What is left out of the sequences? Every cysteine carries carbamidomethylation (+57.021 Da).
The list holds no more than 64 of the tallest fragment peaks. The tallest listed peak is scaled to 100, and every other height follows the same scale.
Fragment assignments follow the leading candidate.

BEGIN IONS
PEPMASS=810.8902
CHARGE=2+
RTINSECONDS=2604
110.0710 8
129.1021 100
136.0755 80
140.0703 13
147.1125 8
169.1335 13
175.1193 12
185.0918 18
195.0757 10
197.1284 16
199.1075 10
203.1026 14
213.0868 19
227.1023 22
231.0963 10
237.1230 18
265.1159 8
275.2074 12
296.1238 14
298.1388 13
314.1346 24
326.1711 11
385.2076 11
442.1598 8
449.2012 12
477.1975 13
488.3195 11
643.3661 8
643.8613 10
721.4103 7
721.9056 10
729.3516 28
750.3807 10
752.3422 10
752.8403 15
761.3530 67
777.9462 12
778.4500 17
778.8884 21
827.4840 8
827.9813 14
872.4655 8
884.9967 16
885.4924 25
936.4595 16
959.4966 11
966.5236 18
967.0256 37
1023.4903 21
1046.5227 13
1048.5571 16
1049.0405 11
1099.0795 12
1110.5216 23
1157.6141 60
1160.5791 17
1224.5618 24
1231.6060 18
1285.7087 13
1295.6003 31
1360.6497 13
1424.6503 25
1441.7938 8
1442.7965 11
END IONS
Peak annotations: [(175.12, "y1"), (488.32, "y4"), (750.38, "y6"), (936.46, "y7"), (1023.49, "y8"), (1110.52, "y9"), (1224.56, "y10"), (1295.60, "y11"), (1424.65, "y12"), (761.35, "y13²⁺"), (197.13, "b2"), (326.17, "b3"), (872.47, "y7-CH4SO"), (959.50, "y8-CH4SO"), (1046.52, "y9-CH4SO"), (1231.61, "y11-CH4SO"), (1360.65, "y12-CH4SO"), (729.35, "y13-CH4SO²⁺"), (752.34, "y13-H2O²⁺"), (752.84, "y13-NH3²⁺"), (169.13, "a2"), (778.89, "parent-CH4SO²⁺"), (298.14, "PEA internal")]
Top candidate: VPEANSSWM(ox)DTVIR
Conf.: confident
Modified residues: oxidation on M9 | Monoisotopic mass: 1619.7614 Da | Backbone bonds with an ion: 10 of 13 | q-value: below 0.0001 | Neutral mass: 1619.766 Da | Residues whose order the peaks leave open: M9-D10, T11-I13

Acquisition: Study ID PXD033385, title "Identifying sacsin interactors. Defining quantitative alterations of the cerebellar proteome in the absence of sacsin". Organisms in this study: Homo sapiens and Mus musculus. Experimental condition: strain: C57BL/6; material: cerebellum; genotype: Sacs knockout; extract: whole tissue lysate (8 M urea); method: Orbitrap Exploris 480. Peptides were generated by digestion with trypsin. Fragmentation was done with HCD.